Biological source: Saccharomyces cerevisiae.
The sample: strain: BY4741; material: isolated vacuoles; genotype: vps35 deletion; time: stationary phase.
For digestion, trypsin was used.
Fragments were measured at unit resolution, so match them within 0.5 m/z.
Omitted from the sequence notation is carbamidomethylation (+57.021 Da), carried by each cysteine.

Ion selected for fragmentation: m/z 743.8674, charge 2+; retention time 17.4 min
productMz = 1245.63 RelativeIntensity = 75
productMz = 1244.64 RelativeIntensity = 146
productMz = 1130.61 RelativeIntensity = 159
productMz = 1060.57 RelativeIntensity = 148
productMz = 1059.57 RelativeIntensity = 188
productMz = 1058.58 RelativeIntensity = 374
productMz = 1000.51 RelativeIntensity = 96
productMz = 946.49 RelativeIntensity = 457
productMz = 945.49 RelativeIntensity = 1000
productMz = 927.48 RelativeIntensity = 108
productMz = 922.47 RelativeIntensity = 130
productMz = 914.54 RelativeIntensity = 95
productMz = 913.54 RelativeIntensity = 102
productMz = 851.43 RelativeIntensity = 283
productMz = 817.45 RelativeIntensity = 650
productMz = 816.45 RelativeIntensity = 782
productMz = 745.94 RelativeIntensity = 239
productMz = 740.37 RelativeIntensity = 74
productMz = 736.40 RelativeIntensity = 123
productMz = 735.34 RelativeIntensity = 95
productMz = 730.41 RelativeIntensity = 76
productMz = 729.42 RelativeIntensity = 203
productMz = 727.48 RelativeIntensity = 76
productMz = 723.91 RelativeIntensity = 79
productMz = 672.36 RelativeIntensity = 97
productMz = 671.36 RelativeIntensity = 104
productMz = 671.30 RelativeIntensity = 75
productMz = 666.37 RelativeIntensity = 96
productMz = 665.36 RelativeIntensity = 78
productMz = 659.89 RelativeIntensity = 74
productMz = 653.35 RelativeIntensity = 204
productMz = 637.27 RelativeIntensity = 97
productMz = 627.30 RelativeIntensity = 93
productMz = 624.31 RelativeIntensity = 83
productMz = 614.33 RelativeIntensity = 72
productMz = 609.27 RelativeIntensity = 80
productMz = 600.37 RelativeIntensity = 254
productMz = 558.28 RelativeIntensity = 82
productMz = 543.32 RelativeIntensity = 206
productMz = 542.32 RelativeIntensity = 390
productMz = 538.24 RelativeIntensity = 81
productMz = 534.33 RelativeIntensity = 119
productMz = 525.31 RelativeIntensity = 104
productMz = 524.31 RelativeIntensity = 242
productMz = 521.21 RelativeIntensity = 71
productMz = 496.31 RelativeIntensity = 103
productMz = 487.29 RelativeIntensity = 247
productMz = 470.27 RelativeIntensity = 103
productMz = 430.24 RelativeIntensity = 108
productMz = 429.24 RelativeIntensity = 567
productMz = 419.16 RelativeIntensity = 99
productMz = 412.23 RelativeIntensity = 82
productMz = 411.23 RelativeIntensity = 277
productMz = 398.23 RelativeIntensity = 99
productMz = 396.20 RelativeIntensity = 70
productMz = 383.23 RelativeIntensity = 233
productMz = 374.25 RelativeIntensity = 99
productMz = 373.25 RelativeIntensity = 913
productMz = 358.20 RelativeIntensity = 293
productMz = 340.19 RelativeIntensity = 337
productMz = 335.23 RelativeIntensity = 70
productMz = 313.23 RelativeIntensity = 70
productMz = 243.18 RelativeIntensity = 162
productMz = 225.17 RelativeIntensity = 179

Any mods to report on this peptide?
None.

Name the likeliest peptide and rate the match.
ELDALESELNPEK
Certainty: 99%

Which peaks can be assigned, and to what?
{"225.17": "b2-H2O", "243.18": "b2", "340.19": "b3-H2O", "358.20": "b3", "373.25": "y3", "374.25": "y3 iso1", "411.23": "b4-H2O", "412.23": "b4-H2O iso1", "429.24": "b4", "430.24": "b4 iso1", "470.27": "y4-NH3", "487.29": "y4", "524.31": "b5-H2O", "525.31": "b5-H2O iso1", "542.32": "b5", "600.37": "y5", "653.35": "b6-H2O", "671.36": "b6", "729.42": "y6", "740.37": "b7-H2O", "816.45": "y7", "927.48": "y8-H2O", "945.49": "y8", "946.49": "y8 iso1", "1000.51": "b9", "1058.58": "y9", "1059.57": "y9 iso1", "1244.64": "y11", "1245.63": "y11 iso1"}

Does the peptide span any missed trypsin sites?
It has none.

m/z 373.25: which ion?
The ion y3 accounts for m/z 373.25: the last 3 residues (PEK), charge 1+.

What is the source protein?
Vacuolar protein sorting-associated protein 20 (VPS20, Q04272), residues 161 to 173.